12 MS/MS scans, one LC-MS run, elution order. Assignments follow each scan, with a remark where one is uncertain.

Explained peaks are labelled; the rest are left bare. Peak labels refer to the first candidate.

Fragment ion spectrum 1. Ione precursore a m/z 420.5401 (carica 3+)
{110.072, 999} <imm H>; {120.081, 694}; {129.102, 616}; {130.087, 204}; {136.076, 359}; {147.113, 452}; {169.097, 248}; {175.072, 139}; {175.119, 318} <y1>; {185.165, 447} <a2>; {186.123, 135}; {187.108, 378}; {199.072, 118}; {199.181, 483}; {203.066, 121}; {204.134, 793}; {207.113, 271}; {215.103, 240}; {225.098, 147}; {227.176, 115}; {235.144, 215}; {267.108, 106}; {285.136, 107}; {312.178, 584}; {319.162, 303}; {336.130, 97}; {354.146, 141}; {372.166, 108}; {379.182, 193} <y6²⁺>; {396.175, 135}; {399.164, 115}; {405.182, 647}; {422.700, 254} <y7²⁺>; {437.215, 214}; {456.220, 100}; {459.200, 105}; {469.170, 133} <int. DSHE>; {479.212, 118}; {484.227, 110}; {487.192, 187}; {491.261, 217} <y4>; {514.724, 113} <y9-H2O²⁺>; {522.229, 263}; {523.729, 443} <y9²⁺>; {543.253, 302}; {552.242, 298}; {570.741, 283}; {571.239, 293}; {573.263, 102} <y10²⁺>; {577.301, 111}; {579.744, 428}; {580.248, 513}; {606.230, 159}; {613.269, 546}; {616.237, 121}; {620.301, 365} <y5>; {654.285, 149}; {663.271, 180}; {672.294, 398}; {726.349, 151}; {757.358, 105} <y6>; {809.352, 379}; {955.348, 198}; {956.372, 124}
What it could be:
- LVSDSHESTQR isolated at M+1: 99%

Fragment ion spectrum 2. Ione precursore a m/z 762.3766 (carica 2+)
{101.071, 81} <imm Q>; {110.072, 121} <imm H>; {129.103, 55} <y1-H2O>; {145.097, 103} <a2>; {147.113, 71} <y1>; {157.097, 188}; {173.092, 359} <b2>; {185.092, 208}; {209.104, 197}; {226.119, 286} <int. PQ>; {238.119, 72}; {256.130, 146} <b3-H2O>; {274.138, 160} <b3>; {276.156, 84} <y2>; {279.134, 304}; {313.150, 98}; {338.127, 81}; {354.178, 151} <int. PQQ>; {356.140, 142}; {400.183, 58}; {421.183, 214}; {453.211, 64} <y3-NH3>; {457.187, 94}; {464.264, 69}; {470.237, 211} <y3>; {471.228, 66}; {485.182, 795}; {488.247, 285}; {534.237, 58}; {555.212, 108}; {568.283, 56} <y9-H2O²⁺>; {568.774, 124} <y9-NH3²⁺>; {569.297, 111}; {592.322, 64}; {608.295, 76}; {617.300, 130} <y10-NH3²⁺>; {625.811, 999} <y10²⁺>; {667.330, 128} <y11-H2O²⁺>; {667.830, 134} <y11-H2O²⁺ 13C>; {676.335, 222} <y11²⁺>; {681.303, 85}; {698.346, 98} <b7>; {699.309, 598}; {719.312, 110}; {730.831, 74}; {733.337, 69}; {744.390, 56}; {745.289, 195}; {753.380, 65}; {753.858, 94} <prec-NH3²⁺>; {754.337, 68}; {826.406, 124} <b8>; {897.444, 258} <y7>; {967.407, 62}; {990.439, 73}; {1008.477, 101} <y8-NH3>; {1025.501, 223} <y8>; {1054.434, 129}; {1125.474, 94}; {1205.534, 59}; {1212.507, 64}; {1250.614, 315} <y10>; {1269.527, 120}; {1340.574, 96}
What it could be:
- TATPQQAQEVH[Carbamidomethyl]EK: 75%

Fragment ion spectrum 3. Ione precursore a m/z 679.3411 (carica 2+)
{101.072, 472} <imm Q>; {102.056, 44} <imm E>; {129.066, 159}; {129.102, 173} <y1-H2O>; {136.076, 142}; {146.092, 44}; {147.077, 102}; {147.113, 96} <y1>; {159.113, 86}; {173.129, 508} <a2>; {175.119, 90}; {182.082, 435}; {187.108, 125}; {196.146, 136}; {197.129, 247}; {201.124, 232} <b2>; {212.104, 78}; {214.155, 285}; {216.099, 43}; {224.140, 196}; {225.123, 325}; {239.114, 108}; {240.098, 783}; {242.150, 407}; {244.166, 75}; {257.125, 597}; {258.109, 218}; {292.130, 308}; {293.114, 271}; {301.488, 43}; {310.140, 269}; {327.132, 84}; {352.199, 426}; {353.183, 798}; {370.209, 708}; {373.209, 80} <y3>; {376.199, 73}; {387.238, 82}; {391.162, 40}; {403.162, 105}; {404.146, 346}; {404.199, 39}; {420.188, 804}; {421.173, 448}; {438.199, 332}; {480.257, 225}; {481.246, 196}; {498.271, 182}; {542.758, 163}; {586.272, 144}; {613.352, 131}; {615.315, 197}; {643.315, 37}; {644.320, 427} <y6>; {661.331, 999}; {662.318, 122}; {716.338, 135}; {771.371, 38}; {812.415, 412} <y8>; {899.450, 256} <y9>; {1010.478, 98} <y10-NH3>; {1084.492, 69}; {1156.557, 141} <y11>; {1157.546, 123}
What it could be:
- TVEQSPAPSSPEK isolated at M+1: 80%

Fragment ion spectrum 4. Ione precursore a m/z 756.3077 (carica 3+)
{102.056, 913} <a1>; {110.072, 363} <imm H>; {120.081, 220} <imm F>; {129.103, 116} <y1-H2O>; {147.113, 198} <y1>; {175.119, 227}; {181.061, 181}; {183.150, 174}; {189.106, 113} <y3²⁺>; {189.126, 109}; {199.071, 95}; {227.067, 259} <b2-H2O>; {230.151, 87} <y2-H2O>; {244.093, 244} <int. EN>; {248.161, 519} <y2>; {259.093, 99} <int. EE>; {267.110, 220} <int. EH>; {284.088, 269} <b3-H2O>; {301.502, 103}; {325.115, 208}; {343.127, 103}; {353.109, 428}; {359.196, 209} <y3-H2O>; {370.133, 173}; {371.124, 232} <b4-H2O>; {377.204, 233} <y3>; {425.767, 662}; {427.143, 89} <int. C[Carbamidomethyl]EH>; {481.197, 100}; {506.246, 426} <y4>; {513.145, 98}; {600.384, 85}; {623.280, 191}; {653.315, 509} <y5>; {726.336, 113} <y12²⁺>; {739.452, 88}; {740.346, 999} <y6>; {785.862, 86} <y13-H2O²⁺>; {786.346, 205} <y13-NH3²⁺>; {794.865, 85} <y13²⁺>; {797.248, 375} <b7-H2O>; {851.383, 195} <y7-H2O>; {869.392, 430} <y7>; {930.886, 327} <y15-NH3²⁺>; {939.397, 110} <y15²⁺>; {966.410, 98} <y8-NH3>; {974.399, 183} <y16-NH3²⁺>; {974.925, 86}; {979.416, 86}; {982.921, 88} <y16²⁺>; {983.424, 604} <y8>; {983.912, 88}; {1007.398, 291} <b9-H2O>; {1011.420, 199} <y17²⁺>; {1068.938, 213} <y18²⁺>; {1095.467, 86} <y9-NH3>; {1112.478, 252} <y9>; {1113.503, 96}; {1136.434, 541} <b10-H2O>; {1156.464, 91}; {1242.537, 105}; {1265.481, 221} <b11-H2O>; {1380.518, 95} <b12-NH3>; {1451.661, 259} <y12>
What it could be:
- EN[Deamidated]GSC[Carbamidomethyl]EHPLEENESFEETK isolated at M+1: 90%

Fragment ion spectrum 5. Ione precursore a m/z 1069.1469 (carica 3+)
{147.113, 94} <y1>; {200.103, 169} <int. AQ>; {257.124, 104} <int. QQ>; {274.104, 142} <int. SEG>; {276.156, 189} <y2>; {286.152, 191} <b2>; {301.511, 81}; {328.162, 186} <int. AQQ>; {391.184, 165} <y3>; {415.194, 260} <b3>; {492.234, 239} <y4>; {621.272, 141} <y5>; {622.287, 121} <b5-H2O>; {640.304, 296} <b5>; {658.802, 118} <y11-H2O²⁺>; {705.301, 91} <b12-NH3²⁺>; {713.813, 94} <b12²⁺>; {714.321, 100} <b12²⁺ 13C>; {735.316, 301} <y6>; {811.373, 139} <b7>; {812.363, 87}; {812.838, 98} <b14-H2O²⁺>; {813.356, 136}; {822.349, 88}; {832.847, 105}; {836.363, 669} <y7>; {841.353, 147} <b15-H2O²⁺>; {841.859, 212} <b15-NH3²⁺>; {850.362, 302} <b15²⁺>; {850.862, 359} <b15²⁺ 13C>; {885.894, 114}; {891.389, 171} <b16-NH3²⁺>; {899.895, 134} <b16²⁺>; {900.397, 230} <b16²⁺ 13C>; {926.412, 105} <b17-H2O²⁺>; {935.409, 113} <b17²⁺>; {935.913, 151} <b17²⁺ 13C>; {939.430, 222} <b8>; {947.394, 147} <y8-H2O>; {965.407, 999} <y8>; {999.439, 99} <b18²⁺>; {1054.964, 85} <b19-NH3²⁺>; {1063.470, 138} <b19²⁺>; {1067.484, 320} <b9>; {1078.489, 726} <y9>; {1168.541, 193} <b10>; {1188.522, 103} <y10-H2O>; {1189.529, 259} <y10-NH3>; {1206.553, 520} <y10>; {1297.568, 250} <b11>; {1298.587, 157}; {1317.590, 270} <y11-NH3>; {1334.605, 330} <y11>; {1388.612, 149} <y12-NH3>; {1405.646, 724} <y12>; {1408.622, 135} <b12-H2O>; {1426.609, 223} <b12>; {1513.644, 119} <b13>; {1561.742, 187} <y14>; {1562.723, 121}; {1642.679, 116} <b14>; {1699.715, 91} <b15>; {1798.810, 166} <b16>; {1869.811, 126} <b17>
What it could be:
- EREPQGNQQTEESEGVAQQIETNETDEK isolated at M+2: 99%

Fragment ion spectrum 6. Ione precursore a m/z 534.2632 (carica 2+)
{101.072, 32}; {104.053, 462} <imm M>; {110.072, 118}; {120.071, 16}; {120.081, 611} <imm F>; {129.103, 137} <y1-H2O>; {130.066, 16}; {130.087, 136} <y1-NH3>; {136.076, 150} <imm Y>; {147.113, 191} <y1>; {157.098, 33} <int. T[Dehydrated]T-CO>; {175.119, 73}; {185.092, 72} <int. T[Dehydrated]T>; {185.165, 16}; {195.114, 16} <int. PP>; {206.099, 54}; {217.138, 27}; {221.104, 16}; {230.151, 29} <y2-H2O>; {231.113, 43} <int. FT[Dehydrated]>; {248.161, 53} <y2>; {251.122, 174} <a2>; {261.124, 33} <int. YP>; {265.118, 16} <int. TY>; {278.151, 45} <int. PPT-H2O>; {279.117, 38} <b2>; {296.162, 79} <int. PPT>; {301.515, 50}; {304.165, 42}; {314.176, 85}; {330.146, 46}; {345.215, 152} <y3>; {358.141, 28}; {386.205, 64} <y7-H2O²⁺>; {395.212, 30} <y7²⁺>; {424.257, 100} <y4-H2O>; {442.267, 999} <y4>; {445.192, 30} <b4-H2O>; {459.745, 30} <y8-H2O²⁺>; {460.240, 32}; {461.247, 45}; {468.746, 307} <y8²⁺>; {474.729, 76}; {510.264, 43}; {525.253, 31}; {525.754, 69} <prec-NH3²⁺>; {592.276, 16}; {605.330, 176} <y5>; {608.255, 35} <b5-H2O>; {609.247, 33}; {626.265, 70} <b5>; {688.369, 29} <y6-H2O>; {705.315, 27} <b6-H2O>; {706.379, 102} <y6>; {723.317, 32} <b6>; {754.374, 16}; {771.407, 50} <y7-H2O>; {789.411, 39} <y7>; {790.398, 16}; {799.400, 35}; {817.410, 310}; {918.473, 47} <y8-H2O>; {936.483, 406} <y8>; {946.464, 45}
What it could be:
- MFT[Dehydrated]TYPPTK: 85%

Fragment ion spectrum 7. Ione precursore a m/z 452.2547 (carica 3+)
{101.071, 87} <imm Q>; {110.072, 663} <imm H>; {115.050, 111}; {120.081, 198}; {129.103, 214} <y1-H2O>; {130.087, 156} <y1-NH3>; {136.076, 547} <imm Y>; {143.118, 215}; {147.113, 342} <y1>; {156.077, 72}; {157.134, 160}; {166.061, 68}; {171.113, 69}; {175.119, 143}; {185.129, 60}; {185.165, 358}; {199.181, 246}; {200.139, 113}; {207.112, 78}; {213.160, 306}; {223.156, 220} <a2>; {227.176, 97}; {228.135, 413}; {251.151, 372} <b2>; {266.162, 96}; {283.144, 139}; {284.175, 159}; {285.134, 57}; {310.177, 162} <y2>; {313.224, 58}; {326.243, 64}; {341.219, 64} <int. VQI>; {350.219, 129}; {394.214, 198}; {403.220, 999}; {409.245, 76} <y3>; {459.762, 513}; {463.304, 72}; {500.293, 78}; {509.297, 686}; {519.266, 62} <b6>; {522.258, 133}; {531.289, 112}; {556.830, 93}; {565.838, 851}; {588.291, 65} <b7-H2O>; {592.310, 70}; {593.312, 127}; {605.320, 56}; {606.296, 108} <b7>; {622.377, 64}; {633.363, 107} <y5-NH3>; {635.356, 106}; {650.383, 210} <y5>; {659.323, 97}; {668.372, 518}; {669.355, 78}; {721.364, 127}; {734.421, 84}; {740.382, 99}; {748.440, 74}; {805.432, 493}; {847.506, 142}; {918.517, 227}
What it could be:
- HIPGGGSVQIVYK: 99%

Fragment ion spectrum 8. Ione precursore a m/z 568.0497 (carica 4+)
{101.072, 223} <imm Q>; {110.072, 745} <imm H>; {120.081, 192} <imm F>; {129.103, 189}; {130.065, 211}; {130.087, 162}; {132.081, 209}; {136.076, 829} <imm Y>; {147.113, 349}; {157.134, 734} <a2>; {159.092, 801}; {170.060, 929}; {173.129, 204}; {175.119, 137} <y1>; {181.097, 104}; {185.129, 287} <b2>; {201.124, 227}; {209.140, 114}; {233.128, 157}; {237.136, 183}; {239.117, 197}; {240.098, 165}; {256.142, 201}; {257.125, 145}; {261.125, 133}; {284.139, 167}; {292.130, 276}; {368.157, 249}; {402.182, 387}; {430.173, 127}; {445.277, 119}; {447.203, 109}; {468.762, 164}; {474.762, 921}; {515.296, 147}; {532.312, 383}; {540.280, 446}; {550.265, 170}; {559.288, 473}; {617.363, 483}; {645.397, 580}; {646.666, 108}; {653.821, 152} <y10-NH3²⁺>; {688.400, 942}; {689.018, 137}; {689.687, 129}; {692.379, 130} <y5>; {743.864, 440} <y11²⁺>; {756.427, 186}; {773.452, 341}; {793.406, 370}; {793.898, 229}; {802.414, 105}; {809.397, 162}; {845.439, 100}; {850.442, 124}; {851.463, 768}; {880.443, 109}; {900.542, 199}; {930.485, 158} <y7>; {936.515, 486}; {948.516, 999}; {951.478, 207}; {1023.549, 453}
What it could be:
- AIQQQLVYQQHHTQFLER isolated at M+2: 85%

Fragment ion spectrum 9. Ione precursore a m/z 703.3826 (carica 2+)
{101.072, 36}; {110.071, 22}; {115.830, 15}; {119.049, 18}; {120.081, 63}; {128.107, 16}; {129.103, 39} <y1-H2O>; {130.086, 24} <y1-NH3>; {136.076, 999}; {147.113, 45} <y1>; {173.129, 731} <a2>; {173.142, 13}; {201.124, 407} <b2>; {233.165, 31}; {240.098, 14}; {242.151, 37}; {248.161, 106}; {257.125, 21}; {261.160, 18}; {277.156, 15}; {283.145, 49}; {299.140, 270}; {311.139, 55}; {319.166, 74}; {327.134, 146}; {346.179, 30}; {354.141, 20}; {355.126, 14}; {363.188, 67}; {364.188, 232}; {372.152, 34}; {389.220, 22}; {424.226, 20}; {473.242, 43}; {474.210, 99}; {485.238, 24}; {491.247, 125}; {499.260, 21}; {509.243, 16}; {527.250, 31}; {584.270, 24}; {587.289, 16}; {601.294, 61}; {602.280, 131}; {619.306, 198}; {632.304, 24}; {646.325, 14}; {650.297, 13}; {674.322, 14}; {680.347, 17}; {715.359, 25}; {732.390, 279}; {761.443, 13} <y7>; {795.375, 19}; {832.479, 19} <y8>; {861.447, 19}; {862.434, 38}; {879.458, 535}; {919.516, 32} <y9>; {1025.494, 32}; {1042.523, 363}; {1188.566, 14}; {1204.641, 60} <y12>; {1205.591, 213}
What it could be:
- TVGDLSALTASEIK isolated at M+1: 50%

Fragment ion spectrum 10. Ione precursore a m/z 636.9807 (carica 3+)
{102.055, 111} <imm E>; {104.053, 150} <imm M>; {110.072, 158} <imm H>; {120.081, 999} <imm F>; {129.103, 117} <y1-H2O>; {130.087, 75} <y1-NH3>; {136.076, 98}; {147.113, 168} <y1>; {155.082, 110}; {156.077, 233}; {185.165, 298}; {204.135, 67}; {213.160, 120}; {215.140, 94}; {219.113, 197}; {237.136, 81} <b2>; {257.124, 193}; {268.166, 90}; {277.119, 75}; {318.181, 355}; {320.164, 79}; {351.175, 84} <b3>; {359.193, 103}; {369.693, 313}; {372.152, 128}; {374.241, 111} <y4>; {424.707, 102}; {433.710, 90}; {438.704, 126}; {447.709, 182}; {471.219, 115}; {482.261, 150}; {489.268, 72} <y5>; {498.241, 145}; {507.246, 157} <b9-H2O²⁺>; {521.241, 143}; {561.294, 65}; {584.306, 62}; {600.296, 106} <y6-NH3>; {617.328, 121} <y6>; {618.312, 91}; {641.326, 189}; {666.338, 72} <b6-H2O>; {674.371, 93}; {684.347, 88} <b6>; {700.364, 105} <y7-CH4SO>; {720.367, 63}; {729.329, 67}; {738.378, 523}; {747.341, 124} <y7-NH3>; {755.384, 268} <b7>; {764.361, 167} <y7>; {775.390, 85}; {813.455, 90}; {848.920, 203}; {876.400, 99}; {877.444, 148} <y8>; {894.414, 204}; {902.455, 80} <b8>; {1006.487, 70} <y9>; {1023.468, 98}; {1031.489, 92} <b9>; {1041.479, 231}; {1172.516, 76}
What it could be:
- VHNVSFAFELM[Oxidation]QDGGLK isolated at M+1: 99%

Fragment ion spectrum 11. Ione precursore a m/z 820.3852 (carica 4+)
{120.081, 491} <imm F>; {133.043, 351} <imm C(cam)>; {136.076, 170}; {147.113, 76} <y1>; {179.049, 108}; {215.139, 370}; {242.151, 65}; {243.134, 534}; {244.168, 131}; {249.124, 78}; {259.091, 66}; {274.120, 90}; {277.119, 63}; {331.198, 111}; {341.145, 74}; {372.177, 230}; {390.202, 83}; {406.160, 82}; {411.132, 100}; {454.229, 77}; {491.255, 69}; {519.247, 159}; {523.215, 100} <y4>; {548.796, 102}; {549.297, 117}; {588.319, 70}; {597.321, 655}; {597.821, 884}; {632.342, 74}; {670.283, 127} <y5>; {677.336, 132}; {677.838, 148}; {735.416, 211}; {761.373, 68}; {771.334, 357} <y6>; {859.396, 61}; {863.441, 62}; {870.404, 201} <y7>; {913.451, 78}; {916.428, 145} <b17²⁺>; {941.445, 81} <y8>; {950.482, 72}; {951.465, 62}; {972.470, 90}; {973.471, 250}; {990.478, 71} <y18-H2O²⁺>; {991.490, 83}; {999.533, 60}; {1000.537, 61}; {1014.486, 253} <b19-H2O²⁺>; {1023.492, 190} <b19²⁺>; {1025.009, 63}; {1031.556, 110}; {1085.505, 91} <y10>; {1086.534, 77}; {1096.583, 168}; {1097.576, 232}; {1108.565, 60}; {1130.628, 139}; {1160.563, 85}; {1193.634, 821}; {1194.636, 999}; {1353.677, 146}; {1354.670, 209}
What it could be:
- SC[Carbamidomethyl]THPGELQNGVVHVTDLTFGSAVTFSC[Carbamidomethyl]EK isolated at M+1: 75%
- SC[Carbamidomethyl]THPGELQN[Deamidated]GVVHVTDLTFGSAVTFSC[Carbamidomethyl]EK: 15%
Deamidation and a 13C precursor both add about 1 Da.

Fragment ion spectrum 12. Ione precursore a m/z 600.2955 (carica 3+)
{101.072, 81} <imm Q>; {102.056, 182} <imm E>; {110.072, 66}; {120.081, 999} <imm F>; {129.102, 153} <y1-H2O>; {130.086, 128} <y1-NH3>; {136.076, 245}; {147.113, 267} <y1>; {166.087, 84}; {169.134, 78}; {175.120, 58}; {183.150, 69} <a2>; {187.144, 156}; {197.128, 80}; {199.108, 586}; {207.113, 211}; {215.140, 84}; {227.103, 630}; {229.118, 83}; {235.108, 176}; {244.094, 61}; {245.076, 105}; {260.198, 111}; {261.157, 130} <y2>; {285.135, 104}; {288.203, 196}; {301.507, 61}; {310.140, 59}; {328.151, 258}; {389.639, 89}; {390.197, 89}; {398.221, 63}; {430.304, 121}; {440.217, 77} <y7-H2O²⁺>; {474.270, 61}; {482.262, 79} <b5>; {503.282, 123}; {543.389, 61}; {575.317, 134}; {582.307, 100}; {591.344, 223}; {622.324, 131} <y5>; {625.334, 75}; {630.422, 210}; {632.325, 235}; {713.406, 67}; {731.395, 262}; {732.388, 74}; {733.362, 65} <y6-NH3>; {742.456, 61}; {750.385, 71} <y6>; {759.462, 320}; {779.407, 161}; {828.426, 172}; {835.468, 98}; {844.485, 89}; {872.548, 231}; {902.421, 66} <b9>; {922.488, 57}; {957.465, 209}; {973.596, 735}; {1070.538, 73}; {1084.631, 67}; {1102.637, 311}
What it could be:
- LPN[Deamidated]GVFGSEFQDFVNK: 80%

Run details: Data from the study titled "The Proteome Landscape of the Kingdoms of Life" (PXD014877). The sample: organism: Gallus gallus; fraction: high-pH fraction 7. Protein digestion was performed with trypsin. Spectra from Q Exactive, fragmentation method HCD.